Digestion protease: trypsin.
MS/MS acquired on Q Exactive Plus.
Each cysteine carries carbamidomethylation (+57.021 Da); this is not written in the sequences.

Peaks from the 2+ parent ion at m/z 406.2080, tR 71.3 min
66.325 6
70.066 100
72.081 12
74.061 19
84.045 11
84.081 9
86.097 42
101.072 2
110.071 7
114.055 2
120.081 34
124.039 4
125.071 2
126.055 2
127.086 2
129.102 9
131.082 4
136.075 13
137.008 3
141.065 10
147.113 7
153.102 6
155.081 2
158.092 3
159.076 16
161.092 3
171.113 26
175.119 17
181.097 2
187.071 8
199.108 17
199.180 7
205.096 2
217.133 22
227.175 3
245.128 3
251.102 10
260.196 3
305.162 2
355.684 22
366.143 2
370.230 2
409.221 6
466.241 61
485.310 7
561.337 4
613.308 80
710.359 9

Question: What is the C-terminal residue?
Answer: R, arginine.

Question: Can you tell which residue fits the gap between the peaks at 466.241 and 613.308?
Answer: With a residue mass of 147.068, phenylalanine (F) matches the gap of 147.067.

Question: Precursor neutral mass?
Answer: It comes to 810.401 Da, via (m/z − 1.00728) × 2.

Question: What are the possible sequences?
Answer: {"TPFGSFR": "99%"}

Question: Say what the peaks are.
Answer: y1 175.12, y3 409.22, y4 466.24, y5 613.31, y6 710.36, y6(2+) 355.68, b2 199.11, y1-NH3 158.09, y2-NH3 305.16, b2-H2O 181.10, a1 74.06, a2 171.11, internal FG 205.10, internal PF-CO 217.13, internal PF 245.13, imm(P) 70.07, imm(F) 120.08

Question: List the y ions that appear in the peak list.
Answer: y1, y3, y4, y5 and y6.

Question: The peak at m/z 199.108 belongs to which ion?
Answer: The peak at m/z 199.108 is assigned to b2, which represents the first 2 residues (TP), charge 1+.

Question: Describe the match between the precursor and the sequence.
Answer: The m/z calculates to 406.2085, so the error is -1.2 ppm.